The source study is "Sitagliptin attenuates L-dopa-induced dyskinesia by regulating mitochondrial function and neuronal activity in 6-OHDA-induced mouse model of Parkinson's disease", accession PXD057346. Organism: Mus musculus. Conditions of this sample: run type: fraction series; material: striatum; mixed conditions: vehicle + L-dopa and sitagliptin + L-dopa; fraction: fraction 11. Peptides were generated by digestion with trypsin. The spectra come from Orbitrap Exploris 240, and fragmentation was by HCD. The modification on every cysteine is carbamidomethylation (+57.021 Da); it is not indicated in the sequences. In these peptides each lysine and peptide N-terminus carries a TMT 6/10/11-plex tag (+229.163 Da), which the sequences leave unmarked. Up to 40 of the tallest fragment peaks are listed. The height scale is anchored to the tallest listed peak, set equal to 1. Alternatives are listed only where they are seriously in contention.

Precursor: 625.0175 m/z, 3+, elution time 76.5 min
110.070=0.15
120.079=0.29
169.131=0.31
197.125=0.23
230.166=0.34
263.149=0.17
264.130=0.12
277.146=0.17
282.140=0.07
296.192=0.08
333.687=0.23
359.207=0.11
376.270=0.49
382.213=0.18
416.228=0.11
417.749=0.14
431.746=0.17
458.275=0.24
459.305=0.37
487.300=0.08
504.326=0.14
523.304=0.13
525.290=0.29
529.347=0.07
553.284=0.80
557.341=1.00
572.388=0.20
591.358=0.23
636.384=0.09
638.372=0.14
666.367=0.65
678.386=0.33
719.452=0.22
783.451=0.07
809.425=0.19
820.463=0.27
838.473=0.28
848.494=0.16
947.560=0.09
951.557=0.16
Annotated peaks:
376.270 → y1
523.304 → y2
636.384 → y3
783.451 → y4
359.207 → b1
416.228 → b2
553.284 → b3
277.146 → b3++
666.367 → b4
333.687 → b4++
382.213 → b5++
431.746 → b6++
459.305 → y2-CH4SO
572.388 → y3-CH4SO
719.452 → y4-CH4SO
848.494 → y5-CH4SO
947.560 → y6-CH4SO
525.290 → a3
638.372 → a4
169.131 → internal-PV-CO
197.125 → internal-PV
296.192 → internal-PVV
110.070 → Imm-H
120.079 → Imm-F
230.166 → cleaved tag
Leading candidate: EGHLPVVEFLM[+15.9949]K, 99%
Mods: oxidation on M11
Explained intensity: 64%
Bond coverage: 10 of 11
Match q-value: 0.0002
Precursor neutral mass: 1872.031 Da
Residues whose order the peaks leave open: V7-E8